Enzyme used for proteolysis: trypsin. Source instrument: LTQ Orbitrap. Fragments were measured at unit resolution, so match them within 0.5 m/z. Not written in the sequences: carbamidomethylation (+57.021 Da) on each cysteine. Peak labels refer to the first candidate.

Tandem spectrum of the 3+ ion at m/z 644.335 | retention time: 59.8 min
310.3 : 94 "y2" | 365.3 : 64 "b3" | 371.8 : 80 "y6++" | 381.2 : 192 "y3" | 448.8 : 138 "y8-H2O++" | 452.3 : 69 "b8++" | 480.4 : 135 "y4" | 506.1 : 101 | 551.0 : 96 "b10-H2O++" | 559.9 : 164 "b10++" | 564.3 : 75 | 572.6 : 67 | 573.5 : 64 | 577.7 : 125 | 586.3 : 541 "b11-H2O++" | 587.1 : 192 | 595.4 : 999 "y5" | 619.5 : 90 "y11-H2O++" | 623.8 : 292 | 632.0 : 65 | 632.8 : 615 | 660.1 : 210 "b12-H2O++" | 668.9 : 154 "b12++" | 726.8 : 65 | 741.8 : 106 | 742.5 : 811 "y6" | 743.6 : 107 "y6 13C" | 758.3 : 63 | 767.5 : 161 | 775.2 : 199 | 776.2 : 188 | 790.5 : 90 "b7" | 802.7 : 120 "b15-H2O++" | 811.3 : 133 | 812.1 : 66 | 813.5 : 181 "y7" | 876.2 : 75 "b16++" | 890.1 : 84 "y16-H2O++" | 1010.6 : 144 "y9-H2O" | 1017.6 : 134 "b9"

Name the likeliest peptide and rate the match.
K[+6.0201]DDPLTNLNTAFDVAER[+6.0201] - firm

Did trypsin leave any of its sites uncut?
No missed sites.

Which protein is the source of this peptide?
Alpha-actinin-1 (Actn1, Q7TPR4), residues 198 to 214.

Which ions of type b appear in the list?
b3, b7, b8, b9, b10, b12 and b16.

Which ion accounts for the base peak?
What appears at m/z 595.4 is y5, namely the last 5 residues (DVAER), charge 1+.